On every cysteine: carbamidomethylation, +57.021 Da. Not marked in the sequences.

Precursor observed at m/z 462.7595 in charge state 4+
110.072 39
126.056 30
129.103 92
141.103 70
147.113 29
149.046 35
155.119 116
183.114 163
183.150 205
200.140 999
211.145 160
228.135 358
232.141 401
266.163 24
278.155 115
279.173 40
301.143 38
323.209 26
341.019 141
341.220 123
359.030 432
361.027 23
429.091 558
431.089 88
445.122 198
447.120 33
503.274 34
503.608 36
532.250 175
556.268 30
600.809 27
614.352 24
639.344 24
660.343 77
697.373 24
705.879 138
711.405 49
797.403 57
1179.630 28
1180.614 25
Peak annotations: {"y2 +GR": 232.141, "y5 +GQD": 532.250, "y6 +K": 660.343, "y7 +H": 797.403, "y11 2+": 600.809, "y13 2+ +PL": 705.879, "y14 3+ +P": 503.274, "b2 +NI": 228.135, "b3 +I": 341.220, "b3-H2O": 323.209, "a2": 200.140, "int. IP-CO": 183.150, "int. IP": 211.145, "int. KH": 266.163, "int. PLSSTK": 614.352, "immonium H": 110.072, "y14 3+ isotope": 503.608}
Sequence: NIIPPLSSTKHKGQDGR - 0.99
PTMs: none | Chemical formula: C79H134N26O25 | Precursor error: +4.1 ppm | Matched intensity: 55% | Cleavages seen: 8 of 16 | Protein match: ATP-dependent (S)-NAD(P)H-hydrate dehydratase (NAXD, Q8IW45) | Species: Homo sapiens | Neutral mass: 1847.009 Da | Order taken from the database: N1-I2, P5-L6, S7-K10, G13-D15, G16-R17

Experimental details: Source species: Homo sapiens. Peptides were generated by digestion with trypsin. Method used for fragmentation: HCD.